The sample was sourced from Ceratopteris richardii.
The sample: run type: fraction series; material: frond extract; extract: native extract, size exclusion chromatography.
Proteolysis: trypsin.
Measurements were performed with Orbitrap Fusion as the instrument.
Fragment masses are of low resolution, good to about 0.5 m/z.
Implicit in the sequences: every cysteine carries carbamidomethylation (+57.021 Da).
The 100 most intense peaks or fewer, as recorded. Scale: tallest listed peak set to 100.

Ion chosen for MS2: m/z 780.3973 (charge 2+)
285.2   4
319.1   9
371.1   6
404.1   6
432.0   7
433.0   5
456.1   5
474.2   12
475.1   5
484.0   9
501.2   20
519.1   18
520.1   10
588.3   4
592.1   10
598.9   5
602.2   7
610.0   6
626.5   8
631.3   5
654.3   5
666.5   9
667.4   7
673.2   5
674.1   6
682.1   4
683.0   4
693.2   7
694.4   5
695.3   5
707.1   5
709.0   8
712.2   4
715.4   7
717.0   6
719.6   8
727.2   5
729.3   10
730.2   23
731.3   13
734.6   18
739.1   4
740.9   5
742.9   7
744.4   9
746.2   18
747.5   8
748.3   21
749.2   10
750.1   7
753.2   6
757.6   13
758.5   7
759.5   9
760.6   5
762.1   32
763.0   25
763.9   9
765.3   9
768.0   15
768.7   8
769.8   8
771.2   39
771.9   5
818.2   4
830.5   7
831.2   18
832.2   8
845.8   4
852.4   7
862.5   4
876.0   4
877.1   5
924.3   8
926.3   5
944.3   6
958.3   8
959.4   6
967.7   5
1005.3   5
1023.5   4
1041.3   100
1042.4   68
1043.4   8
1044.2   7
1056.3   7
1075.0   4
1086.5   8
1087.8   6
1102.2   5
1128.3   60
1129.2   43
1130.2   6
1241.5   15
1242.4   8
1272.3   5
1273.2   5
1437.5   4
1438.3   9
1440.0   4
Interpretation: M[Oxidation]GNISPLTGAQGEIR
How sure: 99%
Mods: oxidation on M1
Calculated monoisotopic mass: 1558.7773 Da
Precursor mass error: +1.7 ppm
Matched intensity: 49%
Backbone bonds with an ion: 10 of 14
Source protein: Peroxidase (KP509_04G091600, A0A8T2UVC5)
Species: Ceratopteris richardii
Order taken from the database: M1-N3, G12-E13, I14-R15
Assigned peaks: 319.1 (b(3)+), 404.1 (a(4)+), 432.0 (b(4)+), 456.1 (y(4)-H2O+), 474.2 (y(4)+), 475.1 (y(4)+ M+1), 501.2 (b(5)-H2O+), 519.1 (b(5)+), 602.2 (y(5)+), 673.2 (y(6)+), 729.3 (b(7)+), 730.2 (y(7)+), 731.3 (y(7)+ M+1), 771.2 (prec-H2O++), 831.2 (y(8)+), 832.2 (y(8)+ M+1), 926.3 (y(9)-H2O+), 944.3 (y(9)+), 958.3 (b(10)+), 1023.5 (y(10)-H2O+), 1041.3 (y(10)+), 1042.4 (y(10)+ M+1), 1086.5 (b(11)+), 1128.3 (y(11)+), 1129.2 (y(11)+ M+1), 1241.5 (y(12)+), 1242.4 (y(12)+ M+1), 1272.3 (b(13)+)